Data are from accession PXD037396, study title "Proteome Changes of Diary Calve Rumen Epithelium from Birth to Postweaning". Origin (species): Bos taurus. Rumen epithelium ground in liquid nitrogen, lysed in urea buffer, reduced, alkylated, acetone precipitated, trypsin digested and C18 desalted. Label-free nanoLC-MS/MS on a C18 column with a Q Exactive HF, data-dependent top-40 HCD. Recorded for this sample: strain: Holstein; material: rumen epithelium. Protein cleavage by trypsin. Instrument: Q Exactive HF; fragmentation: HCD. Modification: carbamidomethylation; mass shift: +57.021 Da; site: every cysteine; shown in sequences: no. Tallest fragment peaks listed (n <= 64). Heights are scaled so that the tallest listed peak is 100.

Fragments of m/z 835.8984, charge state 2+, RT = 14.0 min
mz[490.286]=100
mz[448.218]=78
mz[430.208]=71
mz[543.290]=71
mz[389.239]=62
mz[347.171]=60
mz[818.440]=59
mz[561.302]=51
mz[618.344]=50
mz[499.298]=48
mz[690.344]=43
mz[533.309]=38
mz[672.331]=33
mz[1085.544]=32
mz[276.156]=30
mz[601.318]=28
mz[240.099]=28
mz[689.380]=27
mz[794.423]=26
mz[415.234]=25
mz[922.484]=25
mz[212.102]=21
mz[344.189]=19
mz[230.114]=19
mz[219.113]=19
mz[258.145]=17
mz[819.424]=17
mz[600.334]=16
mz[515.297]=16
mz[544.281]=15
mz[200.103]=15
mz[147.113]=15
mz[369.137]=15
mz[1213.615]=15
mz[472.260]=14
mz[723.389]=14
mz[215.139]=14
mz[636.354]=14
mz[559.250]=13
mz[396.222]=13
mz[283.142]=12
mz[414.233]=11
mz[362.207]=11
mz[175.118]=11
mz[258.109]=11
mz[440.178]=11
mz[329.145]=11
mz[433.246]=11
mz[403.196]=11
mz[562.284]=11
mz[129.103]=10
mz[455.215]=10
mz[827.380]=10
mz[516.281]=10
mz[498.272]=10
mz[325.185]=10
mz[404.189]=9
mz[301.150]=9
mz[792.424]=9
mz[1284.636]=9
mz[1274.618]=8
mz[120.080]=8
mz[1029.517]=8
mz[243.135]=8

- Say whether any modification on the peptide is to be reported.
  The answer is no.

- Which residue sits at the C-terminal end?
  That is arginine (R).

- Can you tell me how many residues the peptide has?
  14 amino acid residues.

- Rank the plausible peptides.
  EQEAQYQASHPNLR (firm)

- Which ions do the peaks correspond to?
  175.118 y1; 499.298 y4; 636.354 y5; 723.389 y6; 794.423 y7; 922.484 y8; 1085.544 y9; 1213.615 y10; 1284.636 y11; 258.109 b2; 240.099 b2-H2O; 369.137 b3-H2O; 440.178 b4-H2O; 230.114 a2; 827.380 prec-NH3++

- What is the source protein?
  Synaptosomal-associated protein 29 (SNAP29, Q0II86), residues 155 to 168; number of other genes with the same peptide: 1.